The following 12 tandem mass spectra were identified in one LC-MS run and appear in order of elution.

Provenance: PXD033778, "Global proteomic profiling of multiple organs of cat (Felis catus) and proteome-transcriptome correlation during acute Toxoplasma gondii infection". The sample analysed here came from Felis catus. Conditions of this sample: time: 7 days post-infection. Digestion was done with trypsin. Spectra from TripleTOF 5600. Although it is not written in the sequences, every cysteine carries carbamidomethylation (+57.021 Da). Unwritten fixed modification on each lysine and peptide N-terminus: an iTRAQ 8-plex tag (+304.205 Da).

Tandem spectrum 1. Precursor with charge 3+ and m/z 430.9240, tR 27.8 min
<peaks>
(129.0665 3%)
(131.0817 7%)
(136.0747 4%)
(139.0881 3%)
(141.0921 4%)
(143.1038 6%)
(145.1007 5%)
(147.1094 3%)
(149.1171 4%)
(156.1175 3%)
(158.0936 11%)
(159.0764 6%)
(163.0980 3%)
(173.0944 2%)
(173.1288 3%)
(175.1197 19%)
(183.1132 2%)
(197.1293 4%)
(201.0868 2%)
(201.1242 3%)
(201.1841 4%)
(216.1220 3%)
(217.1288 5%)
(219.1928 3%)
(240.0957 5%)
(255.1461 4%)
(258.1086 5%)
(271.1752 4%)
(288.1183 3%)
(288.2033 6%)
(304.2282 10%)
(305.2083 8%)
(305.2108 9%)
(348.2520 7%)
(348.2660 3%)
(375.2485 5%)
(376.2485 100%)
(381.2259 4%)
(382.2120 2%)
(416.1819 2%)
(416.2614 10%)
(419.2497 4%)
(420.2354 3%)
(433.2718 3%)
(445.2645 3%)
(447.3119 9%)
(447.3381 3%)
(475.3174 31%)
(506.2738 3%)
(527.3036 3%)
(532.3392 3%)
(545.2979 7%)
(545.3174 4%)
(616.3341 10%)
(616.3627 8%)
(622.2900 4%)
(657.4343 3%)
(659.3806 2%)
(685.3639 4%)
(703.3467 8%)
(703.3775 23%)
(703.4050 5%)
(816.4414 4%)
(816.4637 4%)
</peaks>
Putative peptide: AVLSAEQLR - 0.99
PTMs: only the fixed ones
Formula: C49[13C]7H99N16[15N]O17
Intensity explained: 64%
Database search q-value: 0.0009
Ion assignments: 131.0817 is internal SA-CO | 158.0936 is y1-NH3 | 159.0764 is internal SA | 173.1288 is internal LS-CO | 175.1197 is y1 | 183.1132 is internal LS-H2O | 201.0868 is internal AE | 201.1242 is internal LS | 240.0957 is internal EQ-H2O | 258.1086 is internal EQ | 271.1752 is y2-NH3 | 288.1183 is internal SAE | 288.2033 is y2 | 305.2108 is whole tag | 348.2520 is a1 | 376.2485 is b1 | 416.2614 is y3 | 475.3174 is b2 | 527.3036 is y4-H2O | 545.2979 is y4 | 616.3341 is y5 | 657.4343 is b4-H2O | 685.3639 is y6-H2O | 703.3775 is y6 | 816.4637 is y7

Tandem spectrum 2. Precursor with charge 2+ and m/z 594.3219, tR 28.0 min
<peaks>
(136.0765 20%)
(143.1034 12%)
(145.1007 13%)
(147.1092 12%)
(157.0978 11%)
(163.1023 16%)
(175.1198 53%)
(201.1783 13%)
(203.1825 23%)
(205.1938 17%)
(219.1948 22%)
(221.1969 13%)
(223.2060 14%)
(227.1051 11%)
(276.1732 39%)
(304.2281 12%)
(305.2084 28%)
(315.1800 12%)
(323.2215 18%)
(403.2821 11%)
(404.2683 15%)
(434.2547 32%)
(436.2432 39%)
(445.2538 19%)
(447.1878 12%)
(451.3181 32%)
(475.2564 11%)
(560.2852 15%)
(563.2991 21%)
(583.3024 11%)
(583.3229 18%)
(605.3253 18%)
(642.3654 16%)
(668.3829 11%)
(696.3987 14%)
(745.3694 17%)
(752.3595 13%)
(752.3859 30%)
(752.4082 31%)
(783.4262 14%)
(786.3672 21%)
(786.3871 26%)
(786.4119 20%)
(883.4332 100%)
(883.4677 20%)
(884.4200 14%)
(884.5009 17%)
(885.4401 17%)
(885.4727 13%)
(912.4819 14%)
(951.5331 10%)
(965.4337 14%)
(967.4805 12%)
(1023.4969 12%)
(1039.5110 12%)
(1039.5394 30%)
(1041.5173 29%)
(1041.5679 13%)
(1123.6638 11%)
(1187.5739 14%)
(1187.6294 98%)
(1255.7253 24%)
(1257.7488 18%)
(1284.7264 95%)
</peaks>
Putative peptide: MFISETR - 0.90
PTMs: only the fixed ones
Formula: C45[13C]7H86N13[15N]O15S
Intensity explained: 11%
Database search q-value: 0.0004
Ion assignments: 175.1198 is y1 | 583.3229 is b2 | 605.3253 is y5 | 696.3987 is b3 | 752.3859 is y6 | 783.4262 is b4 | 912.4819 is b5

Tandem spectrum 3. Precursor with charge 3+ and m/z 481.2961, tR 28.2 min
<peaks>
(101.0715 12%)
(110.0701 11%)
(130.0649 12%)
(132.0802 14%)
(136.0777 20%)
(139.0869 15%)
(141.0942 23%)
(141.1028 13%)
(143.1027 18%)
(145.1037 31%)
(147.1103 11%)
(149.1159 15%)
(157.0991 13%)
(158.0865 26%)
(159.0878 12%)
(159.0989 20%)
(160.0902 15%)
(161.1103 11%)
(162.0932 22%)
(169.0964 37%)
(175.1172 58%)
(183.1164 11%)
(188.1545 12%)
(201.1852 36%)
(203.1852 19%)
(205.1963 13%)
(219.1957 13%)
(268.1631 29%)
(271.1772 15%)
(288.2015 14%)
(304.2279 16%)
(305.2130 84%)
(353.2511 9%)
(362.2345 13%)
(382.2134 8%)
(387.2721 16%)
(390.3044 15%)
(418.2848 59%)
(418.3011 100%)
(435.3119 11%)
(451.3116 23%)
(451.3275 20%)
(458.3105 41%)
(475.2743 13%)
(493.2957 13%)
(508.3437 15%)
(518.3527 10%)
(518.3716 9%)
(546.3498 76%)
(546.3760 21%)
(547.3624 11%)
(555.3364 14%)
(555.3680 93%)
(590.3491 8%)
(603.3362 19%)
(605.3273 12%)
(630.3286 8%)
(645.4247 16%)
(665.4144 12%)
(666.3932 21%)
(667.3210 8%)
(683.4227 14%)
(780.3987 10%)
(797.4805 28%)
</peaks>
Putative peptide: IQVNQPAVLR - 0.99
PTMs: only the fixed ones
Formula: C57[13C]7H112N19[15N]O17
Intensity explained: 41%
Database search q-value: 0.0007
Ion assignments: 101.0715 is imm. Q | 175.1172 is y1 | 271.1772 is y2-NH3 | 288.2015 is y2 | 305.2130 is whole tag | 387.2721 is y3 | 390.3044 is a1 | 418.3011 is b1 | 458.3105 is y4 | 518.3527 is a2 | 546.3498 is b2 | 555.3680 is y5 | 645.4247 is b3 | 666.3932 is y6-NH3 | 683.4227 is y6

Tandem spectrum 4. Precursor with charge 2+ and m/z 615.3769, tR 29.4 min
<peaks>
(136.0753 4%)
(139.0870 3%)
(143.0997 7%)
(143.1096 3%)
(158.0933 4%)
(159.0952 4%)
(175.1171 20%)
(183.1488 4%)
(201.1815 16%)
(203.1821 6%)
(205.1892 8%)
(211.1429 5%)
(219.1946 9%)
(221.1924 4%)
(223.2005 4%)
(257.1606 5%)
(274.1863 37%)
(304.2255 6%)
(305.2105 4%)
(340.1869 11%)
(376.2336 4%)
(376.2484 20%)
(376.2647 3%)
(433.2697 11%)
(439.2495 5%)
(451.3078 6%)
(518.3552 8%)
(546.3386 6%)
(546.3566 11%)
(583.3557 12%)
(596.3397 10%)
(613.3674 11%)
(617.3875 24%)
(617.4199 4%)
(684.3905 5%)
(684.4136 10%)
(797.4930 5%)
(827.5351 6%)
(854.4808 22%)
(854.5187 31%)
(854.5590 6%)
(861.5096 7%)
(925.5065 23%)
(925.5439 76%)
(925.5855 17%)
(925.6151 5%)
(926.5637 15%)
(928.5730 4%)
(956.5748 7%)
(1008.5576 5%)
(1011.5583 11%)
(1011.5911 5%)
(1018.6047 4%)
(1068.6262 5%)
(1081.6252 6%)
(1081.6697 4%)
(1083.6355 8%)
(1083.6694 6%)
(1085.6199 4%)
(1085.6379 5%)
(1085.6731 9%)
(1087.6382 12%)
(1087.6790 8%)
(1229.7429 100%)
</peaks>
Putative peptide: AGLAPLEVR - 0.99
PTMs: only the fixed ones
Formula: C48[13C]7H96N15[15N]O15
Intensity explained: 33%
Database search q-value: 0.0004
Ion assignments: 158.0933 is y1-NH3 | 175.1171 is y1 | 257.1606 is y2-NH3 | 274.1863 is y2 | 305.2105 is whole tag | 340.1869 is internal PLE | 376.2484 is b1 | 433.2697 is b2 | 518.3552 is a3 | 546.3566 is b3 | 596.3397 is y5-NH3 | 613.3674 is y5 | 617.3875 is b4 | 684.4136 is y6 | 797.4930 is y7 | 827.5351 is b6 | 854.5187 is y8 | 928.5730 is a7 | 956.5748 is b7

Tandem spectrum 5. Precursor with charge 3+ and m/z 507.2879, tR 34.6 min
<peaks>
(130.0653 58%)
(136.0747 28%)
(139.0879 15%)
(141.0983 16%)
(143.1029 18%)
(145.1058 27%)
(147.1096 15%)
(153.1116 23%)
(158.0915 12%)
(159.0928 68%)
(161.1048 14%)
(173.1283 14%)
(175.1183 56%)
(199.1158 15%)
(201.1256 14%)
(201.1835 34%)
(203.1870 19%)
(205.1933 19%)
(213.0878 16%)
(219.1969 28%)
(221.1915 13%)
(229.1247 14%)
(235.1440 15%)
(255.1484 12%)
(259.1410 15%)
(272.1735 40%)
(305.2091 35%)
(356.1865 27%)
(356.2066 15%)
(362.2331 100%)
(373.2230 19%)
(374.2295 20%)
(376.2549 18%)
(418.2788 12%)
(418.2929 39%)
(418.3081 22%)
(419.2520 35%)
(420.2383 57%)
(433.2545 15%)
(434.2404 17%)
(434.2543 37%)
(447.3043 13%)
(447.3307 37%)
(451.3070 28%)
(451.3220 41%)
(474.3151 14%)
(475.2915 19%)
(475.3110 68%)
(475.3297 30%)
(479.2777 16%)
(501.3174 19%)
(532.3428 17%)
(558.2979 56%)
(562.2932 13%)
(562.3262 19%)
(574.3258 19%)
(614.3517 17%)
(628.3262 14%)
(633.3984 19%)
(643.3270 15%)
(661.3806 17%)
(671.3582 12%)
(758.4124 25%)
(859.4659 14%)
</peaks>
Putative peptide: GLWTSLGQPTR - 0.99
PTMs: only the fixed ones
Formula: C61[13C]7H110N19[15N]O19
Intensity explained: 25%
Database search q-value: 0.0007
Ion assignments: 158.0915 is y1-NH3 | 159.0928 is imm. W | 175.1183 is y1 | 259.1410 is y2-NH3 | 305.2091 is whole tag | 362.2331 is b1 | 558.2979 is y5 | 633.3984 is a3 | 758.4124 is y7 | 859.4659 is y8

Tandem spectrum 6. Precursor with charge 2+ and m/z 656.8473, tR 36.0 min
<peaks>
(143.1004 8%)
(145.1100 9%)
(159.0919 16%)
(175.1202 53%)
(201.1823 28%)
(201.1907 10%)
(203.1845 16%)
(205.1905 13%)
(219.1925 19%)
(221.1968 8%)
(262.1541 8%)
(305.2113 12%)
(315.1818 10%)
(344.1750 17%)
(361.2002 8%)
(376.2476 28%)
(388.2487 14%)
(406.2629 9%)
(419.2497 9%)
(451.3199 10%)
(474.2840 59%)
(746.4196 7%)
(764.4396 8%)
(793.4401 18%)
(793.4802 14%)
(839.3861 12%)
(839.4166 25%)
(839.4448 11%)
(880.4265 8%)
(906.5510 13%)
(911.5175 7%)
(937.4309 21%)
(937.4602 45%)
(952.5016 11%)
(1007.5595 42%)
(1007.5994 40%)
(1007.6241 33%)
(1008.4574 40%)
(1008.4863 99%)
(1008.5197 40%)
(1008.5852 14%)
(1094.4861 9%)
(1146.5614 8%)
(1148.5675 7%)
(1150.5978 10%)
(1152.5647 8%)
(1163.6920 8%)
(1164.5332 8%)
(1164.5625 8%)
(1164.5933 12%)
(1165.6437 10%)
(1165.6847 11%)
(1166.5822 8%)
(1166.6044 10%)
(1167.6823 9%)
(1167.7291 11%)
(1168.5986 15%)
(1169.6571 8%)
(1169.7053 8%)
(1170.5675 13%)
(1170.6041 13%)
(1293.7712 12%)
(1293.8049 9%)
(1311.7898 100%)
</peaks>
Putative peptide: AGGSFDLWR - 0.99
PTMs: only the fixed ones
Formula: C53[13C]7H89N16[15N]O16
Intensity explained: 24%
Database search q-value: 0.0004
Ion assignments: 159.0919 is imm. W | 175.1202 is y1 | 305.2113 is whole tag | 344.1750 is y2-NH3 | 361.2002 is y2 | 376.2476 is b1 | 474.2840 is y3 | 839.4166 is b6 | 880.4265 is y7 | 937.4602 is y8 | 952.5016 is b7

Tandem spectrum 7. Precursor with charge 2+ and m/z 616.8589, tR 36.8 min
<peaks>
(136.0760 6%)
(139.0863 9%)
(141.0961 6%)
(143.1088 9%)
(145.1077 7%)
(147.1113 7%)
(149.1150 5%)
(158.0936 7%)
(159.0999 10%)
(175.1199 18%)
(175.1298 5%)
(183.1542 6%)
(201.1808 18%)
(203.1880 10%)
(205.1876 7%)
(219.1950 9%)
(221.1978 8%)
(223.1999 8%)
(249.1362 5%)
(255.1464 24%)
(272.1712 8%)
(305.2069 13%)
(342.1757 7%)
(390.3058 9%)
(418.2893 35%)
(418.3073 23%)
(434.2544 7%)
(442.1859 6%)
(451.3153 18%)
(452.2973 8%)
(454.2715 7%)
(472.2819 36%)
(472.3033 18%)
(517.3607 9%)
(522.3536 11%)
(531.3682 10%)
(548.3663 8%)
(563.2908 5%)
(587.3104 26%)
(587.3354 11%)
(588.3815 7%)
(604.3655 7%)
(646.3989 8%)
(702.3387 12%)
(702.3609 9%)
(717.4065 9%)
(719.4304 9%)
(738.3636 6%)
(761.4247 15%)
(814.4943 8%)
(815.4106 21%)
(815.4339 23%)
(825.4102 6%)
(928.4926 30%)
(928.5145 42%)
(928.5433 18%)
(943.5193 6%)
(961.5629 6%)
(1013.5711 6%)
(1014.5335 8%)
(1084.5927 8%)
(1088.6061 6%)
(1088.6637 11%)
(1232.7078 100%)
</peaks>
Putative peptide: ILDDLSPR - 0.99
PTMs: only the fixed ones
Formula: C47[13C]7H93N14[15N]O17
Intensity explained: 43%
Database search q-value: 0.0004
Ion assignments: 158.0936 is y1-NH3 | 175.1199 is y1 | 255.1464 is y2-NH3 | 272.1712 is y2 | 342.1757 is y3-NH3 | 390.3058 is a1 | 418.2893 is b1 | 454.2715 is y4-H2O | 472.2819 is y4 | 531.3682 is b2 | 587.3104 is y5 | 646.3989 is b3 | 702.3387 is y6 | 761.4247 is b4 | 815.4339 is y7 | 943.5193 is b6-H2O | 961.5629 is b6 | 1232.7078 is precursor

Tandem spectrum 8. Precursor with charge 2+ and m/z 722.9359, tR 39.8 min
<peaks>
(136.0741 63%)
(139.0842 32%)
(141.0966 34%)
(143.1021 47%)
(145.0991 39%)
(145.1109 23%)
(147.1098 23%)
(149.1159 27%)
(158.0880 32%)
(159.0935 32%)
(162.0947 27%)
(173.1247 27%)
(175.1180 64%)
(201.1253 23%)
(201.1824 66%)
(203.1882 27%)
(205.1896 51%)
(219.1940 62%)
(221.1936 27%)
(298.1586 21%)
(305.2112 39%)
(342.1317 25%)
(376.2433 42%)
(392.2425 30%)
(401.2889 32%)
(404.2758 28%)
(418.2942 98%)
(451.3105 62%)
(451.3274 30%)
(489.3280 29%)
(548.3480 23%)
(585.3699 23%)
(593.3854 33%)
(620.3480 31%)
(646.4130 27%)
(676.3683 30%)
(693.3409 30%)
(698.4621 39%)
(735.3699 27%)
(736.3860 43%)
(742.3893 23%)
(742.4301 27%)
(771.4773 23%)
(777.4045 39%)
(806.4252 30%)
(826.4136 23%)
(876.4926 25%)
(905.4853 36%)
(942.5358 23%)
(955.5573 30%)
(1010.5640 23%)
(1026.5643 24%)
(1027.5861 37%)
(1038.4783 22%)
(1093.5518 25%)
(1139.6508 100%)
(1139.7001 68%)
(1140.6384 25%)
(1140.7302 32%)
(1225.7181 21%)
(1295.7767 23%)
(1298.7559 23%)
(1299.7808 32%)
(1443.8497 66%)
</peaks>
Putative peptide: IQQGALELLR - 0.90
PTMs: only the fixed ones
Formula: C57[13C]7H113N18[15N]O18
Intensity explained: 21%
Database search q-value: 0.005
Ion assignments: 175.1180 is y1 | 305.2112 is whole tag | 401.2889 is y3 | 418.2942 is b1 | 646.4130 is a3 | 771.4773 is y7 | 1010.5640 is y9-NH3 | 1027.5861 is y9 | 1139.6508 is b8-H2O | 1140.6384 is b8-NH3

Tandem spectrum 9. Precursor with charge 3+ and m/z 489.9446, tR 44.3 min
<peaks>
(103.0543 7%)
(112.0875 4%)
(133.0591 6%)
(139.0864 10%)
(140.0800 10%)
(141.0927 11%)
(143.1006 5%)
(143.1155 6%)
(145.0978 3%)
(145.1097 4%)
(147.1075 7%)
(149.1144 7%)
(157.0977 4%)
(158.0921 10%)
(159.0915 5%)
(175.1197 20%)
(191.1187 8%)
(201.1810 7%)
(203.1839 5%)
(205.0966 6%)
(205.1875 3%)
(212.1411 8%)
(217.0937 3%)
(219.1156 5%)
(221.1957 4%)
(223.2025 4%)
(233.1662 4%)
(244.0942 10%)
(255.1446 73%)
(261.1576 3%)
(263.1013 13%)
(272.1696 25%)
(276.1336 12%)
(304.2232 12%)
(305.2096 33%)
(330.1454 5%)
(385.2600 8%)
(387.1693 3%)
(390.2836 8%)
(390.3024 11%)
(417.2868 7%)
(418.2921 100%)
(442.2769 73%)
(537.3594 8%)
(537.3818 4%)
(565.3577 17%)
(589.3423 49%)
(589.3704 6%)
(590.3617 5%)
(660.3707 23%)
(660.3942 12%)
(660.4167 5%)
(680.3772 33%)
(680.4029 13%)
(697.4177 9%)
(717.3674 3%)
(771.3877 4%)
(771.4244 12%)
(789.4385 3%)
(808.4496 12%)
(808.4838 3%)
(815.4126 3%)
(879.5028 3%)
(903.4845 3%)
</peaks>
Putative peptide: LFDQAFGLPR - 0.99
PTMs: only the fixed ones
Formula: C62[13C]7H106N17[15N]O17
Intensity explained: 60%
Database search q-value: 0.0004
Ion assignments: 112.0875 is imm. R-NH3 | 158.0921 is y1-NH3 | 175.1197 is y1 | 205.0966 is internal FG | 244.0942 is internal DQ | 255.1446 is y2-NH3 | 263.1013 is internal FD | 272.1696 is y2 | 276.1336 is internal AFG | 385.2600 is y3 | 390.3024 is a1 | 418.2921 is b1 | 442.2769 is y4 | 565.3577 is b2 | 589.3423 is y5 | 660.3942 is y6 | 680.4029 is b3 | 771.4244 is y7-NH3 | 808.4496 is b4 | 879.5028 is b5 | 903.4845 is y8

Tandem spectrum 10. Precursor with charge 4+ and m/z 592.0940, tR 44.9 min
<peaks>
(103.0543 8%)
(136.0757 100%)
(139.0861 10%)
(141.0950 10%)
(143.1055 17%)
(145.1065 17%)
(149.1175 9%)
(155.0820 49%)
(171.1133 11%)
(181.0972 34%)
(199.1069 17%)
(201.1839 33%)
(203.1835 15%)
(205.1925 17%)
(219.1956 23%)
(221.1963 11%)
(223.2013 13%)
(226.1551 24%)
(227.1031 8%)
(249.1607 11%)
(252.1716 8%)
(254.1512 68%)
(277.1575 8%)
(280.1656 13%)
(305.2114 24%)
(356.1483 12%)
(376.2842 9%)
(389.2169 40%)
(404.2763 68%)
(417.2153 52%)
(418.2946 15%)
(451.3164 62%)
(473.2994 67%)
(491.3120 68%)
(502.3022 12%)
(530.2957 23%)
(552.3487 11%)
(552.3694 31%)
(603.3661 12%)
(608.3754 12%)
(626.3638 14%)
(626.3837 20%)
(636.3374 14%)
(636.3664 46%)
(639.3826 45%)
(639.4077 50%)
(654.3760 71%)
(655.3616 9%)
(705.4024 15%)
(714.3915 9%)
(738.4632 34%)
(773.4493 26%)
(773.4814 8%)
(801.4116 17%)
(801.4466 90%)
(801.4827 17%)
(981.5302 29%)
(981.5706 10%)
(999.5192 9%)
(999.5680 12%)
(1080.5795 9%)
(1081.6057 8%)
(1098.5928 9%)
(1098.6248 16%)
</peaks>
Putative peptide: VSYFPTVPGVYIVSTK - 0.99
PTMs: only the fixed ones
Formula: C99[13C]14H177N23[15N]2O29
Intensity explained: 65%
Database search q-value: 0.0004
Ion assignments: 136.0757 is imm. Y | 155.0820 is internal PG | 171.1133 is internal PT-CO | 181.0972 is internal PT-H2O | 199.1069 is internal PT | 254.1512 is internal VPG | 305.2114 is whole tag | 376.2842 is a1 | 404.2763 is b1 | 417.2153 is internal PGVY | 451.3164 is y1 | 473.2994 is b2-H2O | 491.3120 is b2 | 530.2957 is internal PGVYI | 552.3694 is y2 | 626.3837 is a3 | 636.3664 is b3-H2O | 639.4077 is y3 | 654.3760 is b3 | 738.4632 is y4 | 773.4493 is a4 | 801.4466 is b4 | 981.5302 is y15^2 | 1098.6248 is b7

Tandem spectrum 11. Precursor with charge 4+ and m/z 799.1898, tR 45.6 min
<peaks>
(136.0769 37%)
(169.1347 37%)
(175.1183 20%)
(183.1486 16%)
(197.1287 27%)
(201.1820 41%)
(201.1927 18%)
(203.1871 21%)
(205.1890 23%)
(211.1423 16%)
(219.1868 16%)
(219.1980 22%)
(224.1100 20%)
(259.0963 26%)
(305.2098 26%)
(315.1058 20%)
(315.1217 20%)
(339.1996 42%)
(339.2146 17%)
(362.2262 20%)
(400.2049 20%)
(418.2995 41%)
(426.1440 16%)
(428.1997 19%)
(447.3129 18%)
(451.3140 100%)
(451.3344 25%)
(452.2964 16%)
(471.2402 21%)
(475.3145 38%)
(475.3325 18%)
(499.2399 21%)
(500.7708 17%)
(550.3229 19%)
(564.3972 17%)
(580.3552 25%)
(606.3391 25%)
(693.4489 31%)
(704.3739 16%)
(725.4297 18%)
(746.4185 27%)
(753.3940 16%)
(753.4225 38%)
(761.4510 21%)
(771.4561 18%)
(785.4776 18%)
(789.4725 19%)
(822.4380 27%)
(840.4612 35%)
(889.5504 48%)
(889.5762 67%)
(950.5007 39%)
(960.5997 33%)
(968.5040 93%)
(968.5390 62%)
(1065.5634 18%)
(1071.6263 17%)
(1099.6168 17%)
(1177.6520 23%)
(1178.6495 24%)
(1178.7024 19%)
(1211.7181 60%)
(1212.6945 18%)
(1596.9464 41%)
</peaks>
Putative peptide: GIMFSQPLQITSAQPGCIAPVELK - 0.90
PTMs: only the fixed ones
Formula: C129[13C]14H237N35[15N]2O40S2
Intensity explained: 39%
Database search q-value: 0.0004
Ion assignments: 305.2098 is whole tag | 339.1996 is internal QPL | 362.2262 is b1 | 447.3129 is a2 | 451.3140 is y1 | 475.3145 is b2 | 564.3972 is y2 | 693.4489 is y3 | 725.4297 is a4 | 753.4225 is b4 | 822.4380 is b5-H2O | 840.4612 is b5 | 889.5762 is y5 | 950.5007 is b6-H2O | 960.5997 is y6 | 968.5040 is b6 | 1065.5634 is b7 | 1177.6520 is y19^2 | 1178.6495 is b8

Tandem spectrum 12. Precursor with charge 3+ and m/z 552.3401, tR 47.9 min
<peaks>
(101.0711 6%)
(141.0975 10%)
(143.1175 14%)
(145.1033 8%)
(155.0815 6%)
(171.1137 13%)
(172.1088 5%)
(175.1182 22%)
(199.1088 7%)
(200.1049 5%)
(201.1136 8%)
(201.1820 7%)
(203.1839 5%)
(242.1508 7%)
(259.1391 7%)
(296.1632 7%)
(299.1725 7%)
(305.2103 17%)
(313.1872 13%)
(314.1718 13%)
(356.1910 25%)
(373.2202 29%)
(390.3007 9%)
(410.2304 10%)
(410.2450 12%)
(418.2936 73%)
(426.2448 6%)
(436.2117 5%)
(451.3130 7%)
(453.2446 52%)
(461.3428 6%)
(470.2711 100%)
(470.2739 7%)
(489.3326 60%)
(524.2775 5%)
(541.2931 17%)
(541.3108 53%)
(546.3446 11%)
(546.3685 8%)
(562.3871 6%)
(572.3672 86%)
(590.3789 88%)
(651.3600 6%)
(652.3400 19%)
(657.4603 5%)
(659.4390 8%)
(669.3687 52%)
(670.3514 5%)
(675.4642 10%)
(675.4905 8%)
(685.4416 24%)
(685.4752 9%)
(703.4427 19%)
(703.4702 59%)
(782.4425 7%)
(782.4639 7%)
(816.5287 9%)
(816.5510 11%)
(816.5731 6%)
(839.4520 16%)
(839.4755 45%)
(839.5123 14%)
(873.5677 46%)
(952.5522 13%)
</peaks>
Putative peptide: LATLLGLQAPPTR - 0.99
PTMs: only the fixed ones
Formula: C68[13C]7H131N20[15N]O20
Intensity explained: 80%
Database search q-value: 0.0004
Ion assignments: 101.0711 is imm. Q | 143.1175 is internal LG-CO | 171.1137 is internal LG | 175.1182 is y1 | 199.1088 is internal PT | 242.1508 is internal LQ | 259.1391 is y2-NH3 | 299.1725 is internal GLQ | 305.2103 is whole tag | 313.1872 is internal LQA | 356.1910 is y3-NH3 | 373.2202 is y3 | 390.3007 is a1 | 418.2936 is b1 | 453.2446 is y4-NH3 | 461.3428 is a2 | 470.2711 is y4 | 489.3326 is b2 | 524.2775 is y5-NH3 | 541.3108 is y5 | 546.3446 is precursor-H2O^3 | 562.3871 is a3 | 572.3672 is b3-H2O | 590.3789 is b3 | 651.3600 is y6-H2O | 652.3400 is y6-NH3 | 669.3687 is y6 | 675.4642 is a4 | 685.4416 is b4-H2O | 703.4702 is b4 | 782.4425 is y7 | 816.5510 is b5 | 839.4755 is y8 | 873.5677 is b6 | 952.5522 is y9